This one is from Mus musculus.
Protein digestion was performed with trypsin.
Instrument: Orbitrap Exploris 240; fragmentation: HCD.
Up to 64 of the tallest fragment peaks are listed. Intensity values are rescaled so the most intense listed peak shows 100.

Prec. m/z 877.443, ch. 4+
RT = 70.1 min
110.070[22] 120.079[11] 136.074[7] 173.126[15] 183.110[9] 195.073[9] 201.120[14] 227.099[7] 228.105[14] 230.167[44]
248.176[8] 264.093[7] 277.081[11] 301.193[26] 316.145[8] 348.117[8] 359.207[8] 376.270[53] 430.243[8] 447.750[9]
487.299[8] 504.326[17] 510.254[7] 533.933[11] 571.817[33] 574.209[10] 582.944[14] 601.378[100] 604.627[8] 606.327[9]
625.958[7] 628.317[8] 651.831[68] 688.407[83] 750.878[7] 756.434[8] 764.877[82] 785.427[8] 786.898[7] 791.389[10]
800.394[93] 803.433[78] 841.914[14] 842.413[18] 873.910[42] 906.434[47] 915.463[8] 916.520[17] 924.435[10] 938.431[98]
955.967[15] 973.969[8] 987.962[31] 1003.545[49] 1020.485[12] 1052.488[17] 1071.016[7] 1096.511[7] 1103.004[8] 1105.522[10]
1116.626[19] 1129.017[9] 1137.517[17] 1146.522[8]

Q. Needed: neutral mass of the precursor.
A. Multiplying (m/z − 1.00728) by 4 gives a neutral mass of 3505.743 Da.

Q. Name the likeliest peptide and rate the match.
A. (+229.16)-EAPK(+229.16)EEC(+57.02)PEAM(+15.99)EVETSVISIDSPQK(+229.16) (99%)

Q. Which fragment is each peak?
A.
173.13,int IS-CO
183.11,int IS-H2O
201.12,int IS
227.10,int PE
230.17,tag ion
277.08,int M(+15.99)E
301.19,y3 2+
316.15,int SID
348.12,int EAM(+15.99)
359.21,b1
376.27,y1
430.24,b2
487.30,y2-NH3
504.33,y2
571.82,b6 2+
574.21,int PEAM(+15.99)E
601.38,y3
651.83,b7 2+
688.41,y4
764.88,b9 2+
785.43,y5-H2O
791.39,b10-H2O 2+
800.39,b10 2+
803.43,y5
873.91,b11 2+
916.52,y6
938.43,b12 2+
987.96,b13 2+
1003.55,y7
1052.49,b14 2+
1103.00,b15 2+
1116.63,y8
1137.52,b16-H2O 2+
1146.52,b16 2+

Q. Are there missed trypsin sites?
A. Yes, 1; the enzyme did not cut after K4.

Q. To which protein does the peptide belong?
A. TP53-binding protein 1 (Tp53bp1, P70399), residues 698 to 722; it is shared, with other genes numbering 1.